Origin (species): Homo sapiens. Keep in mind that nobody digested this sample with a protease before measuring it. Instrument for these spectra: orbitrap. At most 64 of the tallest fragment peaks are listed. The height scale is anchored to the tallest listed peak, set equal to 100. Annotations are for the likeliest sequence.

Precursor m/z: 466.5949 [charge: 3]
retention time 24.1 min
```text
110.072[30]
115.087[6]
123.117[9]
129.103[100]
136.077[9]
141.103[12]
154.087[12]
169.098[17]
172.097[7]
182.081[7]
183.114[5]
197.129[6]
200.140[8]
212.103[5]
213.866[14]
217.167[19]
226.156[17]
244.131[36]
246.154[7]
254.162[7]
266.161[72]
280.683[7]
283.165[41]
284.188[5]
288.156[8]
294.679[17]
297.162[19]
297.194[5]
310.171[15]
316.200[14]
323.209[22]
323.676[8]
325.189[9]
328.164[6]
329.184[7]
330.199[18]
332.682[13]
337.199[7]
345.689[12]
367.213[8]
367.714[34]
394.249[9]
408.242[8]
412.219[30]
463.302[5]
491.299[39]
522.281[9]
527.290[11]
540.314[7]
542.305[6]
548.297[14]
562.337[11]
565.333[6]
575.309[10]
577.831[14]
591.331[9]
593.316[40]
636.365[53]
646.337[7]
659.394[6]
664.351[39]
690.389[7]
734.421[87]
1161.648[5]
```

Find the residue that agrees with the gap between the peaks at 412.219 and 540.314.
The gap equals 128.095 and corresponds to lysine (K), which has a residue mass of 128.095.

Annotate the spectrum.
110.072 = Imm-H; 141.103 = int AP-28; 169.098 = int AP; 200.140 = int KA; 226.156 = int PK; 244.131 = y3; 266.161 = b2; 288.156 = b7-18^2; 297.162 = b7^2; 297.194 = int KPA; 323.209 = int PPK; 323.676 = b8-18^2; 332.682 = b8^2; 337.199 = b3; 367.714 = y8^2; 408.242 = b4; 412.219 = y5; 491.299 = int PPKPA; 522.281 = b6; 540.314 = y6; 542.305 = b12^2; 562.337 = int PKPAPA; 575.309 = b7-18; 577.831 = b13^2; 593.316 = b7; 646.337 = b8-18; 664.351 = b8; 734.421 = y8

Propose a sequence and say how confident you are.
HKAAGGAAPPKPAPAG, probability 99%

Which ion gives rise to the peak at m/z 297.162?
The ion b7^2 accounts for m/z 297.162: the first 7 residues (HKAAGGA), charge 2+.

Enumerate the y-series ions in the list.
y3, y5, y6 and y8.

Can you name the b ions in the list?
b2, b3, b4, b6, b7, b8, b12 and b13.